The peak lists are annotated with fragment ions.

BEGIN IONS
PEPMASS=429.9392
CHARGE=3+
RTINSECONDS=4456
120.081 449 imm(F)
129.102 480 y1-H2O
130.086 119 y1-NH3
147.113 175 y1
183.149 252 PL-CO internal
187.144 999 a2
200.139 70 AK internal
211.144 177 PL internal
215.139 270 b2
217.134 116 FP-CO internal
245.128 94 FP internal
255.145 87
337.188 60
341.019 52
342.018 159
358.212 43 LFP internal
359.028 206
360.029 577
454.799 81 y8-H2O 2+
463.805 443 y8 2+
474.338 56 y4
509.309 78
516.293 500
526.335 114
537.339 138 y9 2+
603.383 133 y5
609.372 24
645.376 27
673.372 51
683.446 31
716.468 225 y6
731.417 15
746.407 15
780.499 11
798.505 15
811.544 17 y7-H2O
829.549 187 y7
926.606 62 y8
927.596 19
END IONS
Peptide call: TLFPLIEAKKK, probability 99%
Modifications: none; Share of listed intensity explained: 69%; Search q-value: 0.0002; Source protein: X-ray repair cross-complementing protein 5 (XRCC5, P13010); Protein positions: 535-545; Organism: Homo sapiens

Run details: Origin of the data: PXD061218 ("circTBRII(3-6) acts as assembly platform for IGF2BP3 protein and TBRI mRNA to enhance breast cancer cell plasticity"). The sample material stems from Homo sapiens. Conditions of this sample: strain: MDA-MB-231; material: cell lysate; extract: RNA pull-down with biotinylated antisense probe, on-bead tryptic digest. Cleavage enzyme: trypsin. Fragmentation: HCD; instrument: Orbitrap Exploris 480.